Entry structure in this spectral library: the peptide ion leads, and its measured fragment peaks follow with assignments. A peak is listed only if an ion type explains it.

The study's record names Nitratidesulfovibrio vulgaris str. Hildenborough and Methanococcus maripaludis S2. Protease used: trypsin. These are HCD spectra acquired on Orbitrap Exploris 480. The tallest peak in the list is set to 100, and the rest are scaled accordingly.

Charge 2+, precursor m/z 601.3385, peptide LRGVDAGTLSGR
```
112.087 5 (Imm-R-NH3)
158.093 8 (y1-NH3)
175.119 12 (y1)
215.114 8 (y2-NH3)
253.166 28 (b2-NH3)
270.194 16 (b2)
302.146 9 (y3-NH3)
310.188 5 (b3-NH3)
432.258 4 (y4)
524.284 4 (b5-NH3)
536.279 8 (y11-NH3^2)
541.310 94 (b5)
590.325 12 (y6)
592.333 40 (prec-H2O^2)
661.363 100 (y7)
669.371 4 (b7)
752.401 6 (b8-H2O)
770.418 14 (b8)
776.391 22 (y8)
855.512 7 (a9)
875.465 7 (y9)
883.504 15 (b9)
932.481 67 (y10)
970.536 10 (b10)
999.566 4 (a11)
1027.552 9 (b11)
1071.559 6 (y11-NH3)
```
Confidence in the match: 0.99

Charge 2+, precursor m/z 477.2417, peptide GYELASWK
```
102.055 4 (Imm-E)
129.103 4 (y1-H2O)
130.087 3 (y1-NH3)
136.076 35 (Imm-Y)
147.113 7 (y1)
159.092 7 (Imm-W)
193.098 100 (a2)
215.139 2 (internal EL-CO)
221.093 28 (b2)
243.135 2 (internal EL)
246.126 2 (internal SW-CO)
265.119 2 (internal YE-CO)
274.120 2 (internal SW)
293.112 2 (internal YE)
296.162 2 (internal ELA-H2O)
314.172 1 (internal ELA)
315.182 1 (y2-H2O)
316.166 2 (y2-NH3)
333.193 14 (y2)
350.136 8 (b3)
401.204 3 (internal ELAS)
420.225 21 (y3)
468.237 2 (prec-H2O^2)
473.252 3 (y4-H2O)
491.263 27 (y4)
604.347 34 (y5)
715.380 14 (y6-H2O)
733.389 56 (y6)
```
Confidence in the match: 0.99